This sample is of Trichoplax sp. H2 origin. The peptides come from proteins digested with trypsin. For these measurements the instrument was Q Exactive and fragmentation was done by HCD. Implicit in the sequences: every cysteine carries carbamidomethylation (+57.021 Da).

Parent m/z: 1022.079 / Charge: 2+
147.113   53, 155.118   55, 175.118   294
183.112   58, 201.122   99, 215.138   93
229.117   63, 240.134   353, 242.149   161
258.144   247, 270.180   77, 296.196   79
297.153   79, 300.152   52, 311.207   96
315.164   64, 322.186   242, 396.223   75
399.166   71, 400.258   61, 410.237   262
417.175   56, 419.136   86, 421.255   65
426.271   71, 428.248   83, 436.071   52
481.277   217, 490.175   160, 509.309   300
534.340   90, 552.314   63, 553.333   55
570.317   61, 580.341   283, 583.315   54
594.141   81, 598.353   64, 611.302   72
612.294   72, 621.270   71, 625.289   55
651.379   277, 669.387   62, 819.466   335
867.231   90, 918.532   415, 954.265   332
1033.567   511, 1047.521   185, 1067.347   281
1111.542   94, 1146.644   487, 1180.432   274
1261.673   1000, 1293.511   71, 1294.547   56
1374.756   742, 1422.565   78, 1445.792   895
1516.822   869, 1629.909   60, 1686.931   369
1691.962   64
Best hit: VGTVGLAAIDLDVGEVLVFR
Match probability: 0.98
Molecular formula: C93H155N23O28
Monoisotopic mass: 2042.1412 Da
Bonds covered: 15 of 19
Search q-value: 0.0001
Interpreted peaks:
175.12	y1
183.11	int(TV-H2O)
201.12	int(TV)
229.12	int(ID)
240.13	b3-H2O
242.15	int(GLA)
258.14	b3
270.18	int(VGL)
300.15	int(AID)
315.16	int(GTVG)
322.19	y2
396.22	b5-H2O
421.26	y3
509.31	b6-H2O
534.34	y4
580.34	b7-H2O
598.35	b7
651.38	b8-H2O
669.39	b8
819.47	y7
918.53	y8
1033.57	y9
1146.64	y10
1261.67	y11
1374.76	y12
1445.79	y13
1516.82	y14
1629.91	y15
1686.93	y16